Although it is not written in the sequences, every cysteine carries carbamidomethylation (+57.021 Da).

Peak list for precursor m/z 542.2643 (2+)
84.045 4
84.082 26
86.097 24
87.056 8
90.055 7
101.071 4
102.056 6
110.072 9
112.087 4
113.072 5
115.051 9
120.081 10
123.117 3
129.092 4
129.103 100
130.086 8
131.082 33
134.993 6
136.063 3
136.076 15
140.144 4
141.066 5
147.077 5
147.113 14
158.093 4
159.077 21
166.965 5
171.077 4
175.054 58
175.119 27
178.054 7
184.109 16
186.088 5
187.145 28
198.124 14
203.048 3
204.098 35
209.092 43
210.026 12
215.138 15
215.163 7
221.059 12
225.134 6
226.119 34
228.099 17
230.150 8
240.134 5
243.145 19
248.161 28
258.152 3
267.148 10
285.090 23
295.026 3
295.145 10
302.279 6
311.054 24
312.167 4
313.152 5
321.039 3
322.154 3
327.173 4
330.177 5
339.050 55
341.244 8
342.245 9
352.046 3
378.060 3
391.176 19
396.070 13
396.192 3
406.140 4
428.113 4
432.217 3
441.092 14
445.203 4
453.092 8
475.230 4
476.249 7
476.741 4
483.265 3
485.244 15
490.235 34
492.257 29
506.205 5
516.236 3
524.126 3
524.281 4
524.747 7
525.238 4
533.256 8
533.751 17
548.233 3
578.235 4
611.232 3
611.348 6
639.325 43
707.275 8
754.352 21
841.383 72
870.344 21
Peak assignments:
y1	175.12
y4	492.26
y5	639.33
y6	754.35
y7	841.38
y8 2+	485.24
b2	243.15
b3	330.18
b4	445.20
y1-NH3	158.09
y4-NH3	475.23
b2-H2O	225.13
b2-NH3	226.12
b3-H2O	312.17
b3-NH3	313.15
a1	87.06
precursor-H2O 2+	533.26
precursor-NH3 2+	533.75
K-NH3 immonium	84.08
R-NH3 immonium	112.09
F immonium	120.08
Y immonium	136.08
Putative peptide: NKSDFPGYR [0.99]
Mods: none | Matched intensity: 28% | Bond coverage: 6 of 8 | Precursor neutral mass: 1082.514 Da

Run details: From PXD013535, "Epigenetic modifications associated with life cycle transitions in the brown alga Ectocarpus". The sample was obtained from Ectocarpus siliculosus. Conditions of this sample: strain: Ec32; material: histones from isolated nuclei; extract: acid-extracted histones, SDS-PAGE gel band, protease digest. Digested with trypsin. MS/MS on Q Exactive HF-X, fragmentation by HCD.